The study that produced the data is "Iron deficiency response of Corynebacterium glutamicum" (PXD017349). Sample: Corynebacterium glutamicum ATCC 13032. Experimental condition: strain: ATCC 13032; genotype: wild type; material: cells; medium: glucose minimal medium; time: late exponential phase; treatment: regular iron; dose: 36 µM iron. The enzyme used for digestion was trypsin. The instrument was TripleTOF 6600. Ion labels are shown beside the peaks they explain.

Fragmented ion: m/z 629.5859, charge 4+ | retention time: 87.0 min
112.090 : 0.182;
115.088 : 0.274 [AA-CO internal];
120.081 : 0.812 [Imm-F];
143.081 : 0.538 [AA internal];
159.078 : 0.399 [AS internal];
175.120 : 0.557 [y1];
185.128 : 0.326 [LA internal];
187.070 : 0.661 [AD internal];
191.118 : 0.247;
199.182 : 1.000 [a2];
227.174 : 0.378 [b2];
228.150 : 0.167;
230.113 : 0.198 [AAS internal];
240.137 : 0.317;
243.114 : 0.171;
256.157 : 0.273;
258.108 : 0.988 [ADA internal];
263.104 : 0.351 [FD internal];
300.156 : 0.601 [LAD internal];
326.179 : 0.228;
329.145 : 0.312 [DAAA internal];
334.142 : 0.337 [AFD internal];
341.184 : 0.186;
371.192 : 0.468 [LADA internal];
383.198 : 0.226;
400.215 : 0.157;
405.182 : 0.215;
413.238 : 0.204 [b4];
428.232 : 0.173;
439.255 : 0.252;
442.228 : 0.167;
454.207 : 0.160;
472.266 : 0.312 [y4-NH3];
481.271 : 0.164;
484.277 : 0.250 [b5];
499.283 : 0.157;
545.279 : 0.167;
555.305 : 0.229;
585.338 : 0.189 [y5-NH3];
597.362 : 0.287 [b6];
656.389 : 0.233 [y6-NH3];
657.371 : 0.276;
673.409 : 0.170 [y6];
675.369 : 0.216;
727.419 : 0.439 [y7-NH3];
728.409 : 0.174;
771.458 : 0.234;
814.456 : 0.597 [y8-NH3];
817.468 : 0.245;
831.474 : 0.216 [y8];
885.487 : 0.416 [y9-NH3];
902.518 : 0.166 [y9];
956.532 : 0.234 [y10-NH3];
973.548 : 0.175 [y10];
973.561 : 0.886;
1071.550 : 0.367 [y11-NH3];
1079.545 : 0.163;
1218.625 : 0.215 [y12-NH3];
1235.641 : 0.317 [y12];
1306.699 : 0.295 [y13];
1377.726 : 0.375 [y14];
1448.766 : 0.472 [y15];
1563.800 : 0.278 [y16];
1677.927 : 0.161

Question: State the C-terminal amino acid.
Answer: R (arginine).

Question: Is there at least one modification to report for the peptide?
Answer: No, none.

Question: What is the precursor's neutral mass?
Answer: Using (m/z − 1.00728) × 4, the mass is 2514.314 Da.

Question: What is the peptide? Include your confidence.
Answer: {"LLADALAGNIDAAAFDAASAAIASRR": 0.99}

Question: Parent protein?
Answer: 5-methyltetrahydropteroyltriglutamate--homocysteine methyltransferase (metE, Q8NRB3), residues 352 to 377.

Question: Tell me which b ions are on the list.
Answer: b2, b4, b5 and b6.

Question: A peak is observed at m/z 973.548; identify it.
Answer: The peak at m/z 973.548 is assigned to y10, which represents the last 10 residues (AASAAIASRR), charge 1+.